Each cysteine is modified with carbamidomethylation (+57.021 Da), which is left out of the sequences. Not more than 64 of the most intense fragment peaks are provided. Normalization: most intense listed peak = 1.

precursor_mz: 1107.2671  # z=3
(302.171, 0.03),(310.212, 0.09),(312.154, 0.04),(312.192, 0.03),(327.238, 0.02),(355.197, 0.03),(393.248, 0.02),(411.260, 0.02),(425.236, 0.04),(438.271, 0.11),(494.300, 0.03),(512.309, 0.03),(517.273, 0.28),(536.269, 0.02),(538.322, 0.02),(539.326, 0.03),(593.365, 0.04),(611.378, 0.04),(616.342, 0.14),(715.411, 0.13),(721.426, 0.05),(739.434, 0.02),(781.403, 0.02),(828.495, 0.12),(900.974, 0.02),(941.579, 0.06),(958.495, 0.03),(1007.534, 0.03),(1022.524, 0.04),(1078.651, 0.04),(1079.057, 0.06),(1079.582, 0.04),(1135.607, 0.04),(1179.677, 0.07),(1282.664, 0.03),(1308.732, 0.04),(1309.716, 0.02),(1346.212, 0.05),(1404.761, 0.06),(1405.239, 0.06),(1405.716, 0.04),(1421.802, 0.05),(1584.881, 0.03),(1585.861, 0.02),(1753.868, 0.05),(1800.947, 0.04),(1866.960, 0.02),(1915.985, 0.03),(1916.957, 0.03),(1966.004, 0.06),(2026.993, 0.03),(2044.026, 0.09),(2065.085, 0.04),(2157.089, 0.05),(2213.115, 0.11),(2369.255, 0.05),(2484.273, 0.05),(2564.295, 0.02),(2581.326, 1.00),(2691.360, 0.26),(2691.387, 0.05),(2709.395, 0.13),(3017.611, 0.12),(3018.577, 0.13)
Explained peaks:
- y5, 517.273
- y6 +V, 616.342
- y7 +V, 715.411
- y8 +I, 828.495
- y9 +L, 941.579
- y10 +H, 1078.651
- y11 +T, 1179.677
- y12 +E, 1308.732
- y13 +L, 1421.802
- y14 +Y, 1584.881
- y16 +SE, 1800.947
- y16++, 900.974
- y17 +D, 1915.985
- y17++, 958.495
- y18 +Q, 2044.026
- y18++, 1022.524
- y19 +I, 2157.089
- y19++, 1079.057
- y20++ +L, 1135.607
- y21 +V, 2369.255
- y22 +D, 2484.273
- y23 +P, 2581.326
- y24 +Q, 2709.395
- y25++ +V, 1404.761
- y27 +PI, 3018.577
- b3 +SLT, 302.171
- b5 +PI, 512.309
- b6 +V, 611.378
- b7 +Q, 739.434
- y18-NH3, 2026.993
- y23-NH3, 2564.295
- y23-NH3++, 1282.664
- y24-H2O, 2691.387
- y24-H2O++, 1346.212
- b5-H2O, 494.300
- b6-H2O, 593.365
- b7-H2O, 721.426
- PIV internal, 310.212
- PDV internal, 312.154
- LTP internal, 312.192
- TPIV internal, 411.260
- PDVL internal, 425.236
- PIVQ internal, 438.271
- PDVLI internal, 538.322
Putative peptide: SLTPIVQPDVLIQDSEYLETHLIVVPSSAR
ID confidence: 99%
Mods: none
Elemental formula: C149H243N37O48
Calculated monoisotopic mass: 3318.7711 Da
Precursor error: +2.5 ppm
Matched intensity: 77%
Bonds covered: 21 of 29
From protein: V-type proton ATPase subunit C (SMACR_08457, A0A8S8ZI23)
Observed mass: 3318.779 Da
Residues whose order the peaks leave open: S1-T3, P4-I5, S15-E16, P26-R30

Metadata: Species of origin: Sordaria macrospora. Mycelium grown 3 d in liquid BMM; anti-TagRFP-T immunoprecipitation on Protein G Dynabeads; SDS-PAGE, lanes cut into 4 pieces, tryptic in-gel digestion, C18 StageTips; nanoLC C18 94 min gradient, Q Exactive HF, top10 HCD DDA; MaxQuant LFQ. Sample conditions: material: mycelium; medium: biomalt maize medium (BMM), liquid; time: 3 days growth; extract: anti-TagRFP-T pulldown, in-gel tryptic digest. Enzyme: trypsin. Acquisition instrument: Q Exactive HF. Processing: isotope clusters collapsed and converted to charge 1; other peaks left as measured.